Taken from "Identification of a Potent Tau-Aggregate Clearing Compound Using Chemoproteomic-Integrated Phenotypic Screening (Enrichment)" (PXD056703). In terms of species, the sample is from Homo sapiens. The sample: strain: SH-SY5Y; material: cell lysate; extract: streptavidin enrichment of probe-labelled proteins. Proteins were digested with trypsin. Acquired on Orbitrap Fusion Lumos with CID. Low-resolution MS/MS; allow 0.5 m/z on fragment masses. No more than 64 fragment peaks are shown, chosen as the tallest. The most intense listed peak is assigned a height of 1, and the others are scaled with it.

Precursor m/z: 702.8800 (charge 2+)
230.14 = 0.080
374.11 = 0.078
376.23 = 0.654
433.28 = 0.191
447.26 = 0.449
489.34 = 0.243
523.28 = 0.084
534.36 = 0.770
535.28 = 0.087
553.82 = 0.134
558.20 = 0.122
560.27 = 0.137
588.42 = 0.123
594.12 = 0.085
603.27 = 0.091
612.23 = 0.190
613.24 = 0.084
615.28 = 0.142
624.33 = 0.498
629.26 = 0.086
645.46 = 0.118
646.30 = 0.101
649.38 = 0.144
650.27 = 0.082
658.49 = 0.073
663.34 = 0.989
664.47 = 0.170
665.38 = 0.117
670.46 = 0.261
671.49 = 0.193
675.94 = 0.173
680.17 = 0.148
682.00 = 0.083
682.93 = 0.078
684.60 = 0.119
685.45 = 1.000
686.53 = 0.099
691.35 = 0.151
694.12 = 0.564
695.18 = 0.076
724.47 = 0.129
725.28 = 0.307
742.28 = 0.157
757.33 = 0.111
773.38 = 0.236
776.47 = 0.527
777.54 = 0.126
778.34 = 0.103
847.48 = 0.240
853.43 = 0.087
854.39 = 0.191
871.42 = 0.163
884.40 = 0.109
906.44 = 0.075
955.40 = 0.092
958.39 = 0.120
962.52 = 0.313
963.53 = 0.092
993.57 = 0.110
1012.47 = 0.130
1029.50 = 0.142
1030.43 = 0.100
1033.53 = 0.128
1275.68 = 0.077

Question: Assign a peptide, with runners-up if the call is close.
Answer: {"LGNSADALESAK(+229.16)": "near certain"}

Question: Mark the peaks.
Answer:
m/z 376.23: y1
m/z 447.26: y2
m/z 534.36: y3
m/z 535.28: y3 iso1
m/z 558.20: b6
m/z 612.23: b7-17
m/z 613.24: b7-17 iso1
m/z 629.26: b7
m/z 663.34: y4
m/z 664.47: y4 iso1
m/z 694.12: precursor-18^2
m/z 725.28: b8-17
m/z 742.28: b8
m/z 776.47: y5
m/z 777.54: y5 iso1
m/z 847.48: y6
m/z 853.43: b9-18
m/z 854.39: b9-17
m/z 871.42: b9
m/z 958.39: b10
m/z 962.52: y7
m/z 963.53: y7 iso1
m/z 1012.47: b11-17
m/z 1029.50: b11
m/z 1030.43: b11 iso1
m/z 1033.53: y8

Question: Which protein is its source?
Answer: Peroxisomal membrane protein 11B (PEX11B, O96011), residues 61 to 72.

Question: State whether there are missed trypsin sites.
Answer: Zero.

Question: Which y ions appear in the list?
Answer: y1, y2, y3, y4, y5, y6, y7 and y8.

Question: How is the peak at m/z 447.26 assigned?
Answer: That peak, m/z 447.26, is y2: the last 2 residues (AK), charge 1+.